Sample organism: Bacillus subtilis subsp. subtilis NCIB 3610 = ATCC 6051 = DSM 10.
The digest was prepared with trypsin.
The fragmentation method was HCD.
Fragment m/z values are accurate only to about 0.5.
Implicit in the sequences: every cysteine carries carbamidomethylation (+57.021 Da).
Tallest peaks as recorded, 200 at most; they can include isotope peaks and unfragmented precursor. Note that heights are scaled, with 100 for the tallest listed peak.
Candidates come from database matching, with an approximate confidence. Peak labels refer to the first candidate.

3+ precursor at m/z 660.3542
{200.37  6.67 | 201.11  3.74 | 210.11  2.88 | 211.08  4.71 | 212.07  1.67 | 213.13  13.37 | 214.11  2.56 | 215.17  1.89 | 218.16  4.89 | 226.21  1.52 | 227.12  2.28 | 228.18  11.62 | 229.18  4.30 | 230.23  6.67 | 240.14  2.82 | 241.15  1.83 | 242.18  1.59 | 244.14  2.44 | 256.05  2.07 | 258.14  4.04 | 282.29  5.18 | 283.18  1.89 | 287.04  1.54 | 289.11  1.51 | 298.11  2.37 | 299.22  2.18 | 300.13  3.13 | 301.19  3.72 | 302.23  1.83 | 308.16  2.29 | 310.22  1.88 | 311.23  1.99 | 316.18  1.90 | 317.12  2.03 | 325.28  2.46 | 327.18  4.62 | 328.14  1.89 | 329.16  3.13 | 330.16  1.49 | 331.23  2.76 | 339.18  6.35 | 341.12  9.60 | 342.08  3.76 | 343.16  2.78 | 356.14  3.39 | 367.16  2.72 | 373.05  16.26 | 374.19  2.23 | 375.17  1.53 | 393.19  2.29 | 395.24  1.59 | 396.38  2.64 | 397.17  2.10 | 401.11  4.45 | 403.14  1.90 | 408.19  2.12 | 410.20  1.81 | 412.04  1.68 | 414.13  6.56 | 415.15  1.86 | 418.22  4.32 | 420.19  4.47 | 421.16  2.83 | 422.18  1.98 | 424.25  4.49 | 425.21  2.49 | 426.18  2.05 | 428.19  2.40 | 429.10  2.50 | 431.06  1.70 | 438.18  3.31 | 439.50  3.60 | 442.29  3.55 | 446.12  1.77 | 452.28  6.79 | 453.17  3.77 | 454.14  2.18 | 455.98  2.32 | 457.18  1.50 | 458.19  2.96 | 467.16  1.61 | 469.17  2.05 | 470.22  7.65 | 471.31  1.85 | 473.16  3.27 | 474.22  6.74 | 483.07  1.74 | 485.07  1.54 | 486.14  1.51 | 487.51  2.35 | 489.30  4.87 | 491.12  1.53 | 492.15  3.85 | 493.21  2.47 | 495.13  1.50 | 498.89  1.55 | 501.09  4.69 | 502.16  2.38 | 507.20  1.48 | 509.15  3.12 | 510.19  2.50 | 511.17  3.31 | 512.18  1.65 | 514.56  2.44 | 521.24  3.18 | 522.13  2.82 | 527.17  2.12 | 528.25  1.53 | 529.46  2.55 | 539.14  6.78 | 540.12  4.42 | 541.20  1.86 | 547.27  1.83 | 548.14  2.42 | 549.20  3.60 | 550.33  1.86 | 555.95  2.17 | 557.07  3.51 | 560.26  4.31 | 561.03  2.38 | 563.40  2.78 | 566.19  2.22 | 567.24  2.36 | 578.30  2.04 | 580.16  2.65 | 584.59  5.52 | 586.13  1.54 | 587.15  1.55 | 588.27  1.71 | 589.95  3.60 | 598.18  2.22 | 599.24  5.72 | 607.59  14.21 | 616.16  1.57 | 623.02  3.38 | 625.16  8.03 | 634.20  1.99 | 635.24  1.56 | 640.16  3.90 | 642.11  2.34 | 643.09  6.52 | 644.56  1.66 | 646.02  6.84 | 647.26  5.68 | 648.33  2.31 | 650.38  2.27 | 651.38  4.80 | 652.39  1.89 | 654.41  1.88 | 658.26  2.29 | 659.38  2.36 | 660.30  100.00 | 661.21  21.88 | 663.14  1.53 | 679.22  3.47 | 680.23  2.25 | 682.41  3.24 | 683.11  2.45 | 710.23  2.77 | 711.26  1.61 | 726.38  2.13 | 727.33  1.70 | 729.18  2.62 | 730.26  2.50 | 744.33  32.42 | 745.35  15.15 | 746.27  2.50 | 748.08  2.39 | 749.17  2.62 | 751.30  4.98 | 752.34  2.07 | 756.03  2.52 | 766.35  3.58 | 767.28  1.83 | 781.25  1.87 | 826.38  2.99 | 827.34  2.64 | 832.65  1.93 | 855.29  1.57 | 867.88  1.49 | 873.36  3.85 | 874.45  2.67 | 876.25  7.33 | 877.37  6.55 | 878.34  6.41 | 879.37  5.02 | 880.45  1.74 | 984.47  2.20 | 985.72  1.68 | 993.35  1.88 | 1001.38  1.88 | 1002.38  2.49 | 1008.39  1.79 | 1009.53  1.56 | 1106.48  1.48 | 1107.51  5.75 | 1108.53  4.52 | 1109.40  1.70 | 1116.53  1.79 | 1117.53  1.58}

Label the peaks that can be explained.
218.16 [y(2)]; 331.23 [y(3)]; 418.22 [y(4)]; 489.30 [y(5)]; 560.26 [y(6)]; 744.33 [y(8)]; 373.05 [y(8)++]; 873.36 [y(9)]; 1116.53 [y(11)]; 607.59 [y(12)++]; 228.18 [b(2)]; 325.28 [b(3)]; 438.18 [b(4)]; 766.35 [b(8)]; 745.35 [y(8) iso1]; 767.28 [b(8) iso1]; 874.45 [y(9) iso1]; 1117.53 [y(11) iso1]

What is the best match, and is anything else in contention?
QVPIAGLSPDQEPSAASLAK
Assignment confidence: high, 99%

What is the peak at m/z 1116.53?
That's y(11) at m/z 1116.53, in other words the last 11 residues (DQEPSAASLAK), charge 1+.

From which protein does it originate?
High-affinity zinc uptake system protein ZnuA (znuA, O34966), residues 226 to 245.

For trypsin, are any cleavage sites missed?
The peptide contains none.